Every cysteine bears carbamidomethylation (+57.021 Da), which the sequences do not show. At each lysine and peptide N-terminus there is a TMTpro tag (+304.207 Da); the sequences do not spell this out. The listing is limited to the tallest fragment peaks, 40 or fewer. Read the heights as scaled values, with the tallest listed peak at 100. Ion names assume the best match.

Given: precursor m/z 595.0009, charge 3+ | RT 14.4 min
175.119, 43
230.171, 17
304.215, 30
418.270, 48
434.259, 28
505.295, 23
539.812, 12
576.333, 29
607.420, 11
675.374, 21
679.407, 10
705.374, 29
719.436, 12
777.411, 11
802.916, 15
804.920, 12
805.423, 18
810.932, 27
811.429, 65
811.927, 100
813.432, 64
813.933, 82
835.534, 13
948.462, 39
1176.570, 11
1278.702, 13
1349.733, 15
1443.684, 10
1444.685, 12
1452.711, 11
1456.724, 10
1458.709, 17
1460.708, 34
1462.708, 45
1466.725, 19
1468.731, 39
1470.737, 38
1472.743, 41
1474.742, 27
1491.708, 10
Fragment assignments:
y1	175.12
y2²⁺	304.22
b1	434.26
b2	505.30
y8²⁺	675.37
y8	1349.73
y7	1278.70
y3-NH3	719.44
y2	607.42
b7	1176.57
Possible identities:
* EAERQEEKR, probability 0.90
Intensity explained: 19%
Cleavages seen: 4 of 8
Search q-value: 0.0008
Species: Homo sapiens
Order not shown by the fragments: E3-E7

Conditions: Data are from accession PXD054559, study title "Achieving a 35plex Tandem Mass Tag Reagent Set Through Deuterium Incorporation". Sampled organism(s): Homo sapiens. The sample: material: cells. The protease used was trypsin. Fragmentation = HCD.